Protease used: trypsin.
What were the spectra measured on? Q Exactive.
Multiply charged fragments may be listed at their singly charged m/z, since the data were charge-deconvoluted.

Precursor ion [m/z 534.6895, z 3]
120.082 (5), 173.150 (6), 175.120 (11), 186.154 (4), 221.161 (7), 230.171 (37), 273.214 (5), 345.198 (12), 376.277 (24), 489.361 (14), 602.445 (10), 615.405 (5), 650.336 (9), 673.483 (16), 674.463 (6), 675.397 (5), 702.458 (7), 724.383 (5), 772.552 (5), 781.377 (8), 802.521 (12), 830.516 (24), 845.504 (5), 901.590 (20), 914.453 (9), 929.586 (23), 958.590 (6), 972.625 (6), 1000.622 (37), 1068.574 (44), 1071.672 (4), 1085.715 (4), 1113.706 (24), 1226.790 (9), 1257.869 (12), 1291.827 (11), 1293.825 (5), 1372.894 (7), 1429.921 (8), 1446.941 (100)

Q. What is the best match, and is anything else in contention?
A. (tmt)-DK(tmt)QVALIK(tmt) 0.99

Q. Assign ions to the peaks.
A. 230.17 intact tag | 345.20 b1 | 376.28 y1 | 489.36 y2 | 602.45 y3 | 673.48 y4 | 674.46 a2 | 702.46 b2 | 772.55 y5 | 802.52 a3 | 830.52 b3 | 901.59 a4 | 929.59 b4 | 972.63 a5 | 1000.62 b5 | 1085.72 a6 | 1113.71 b6 | 1226.79 b7 | 1257.87 y7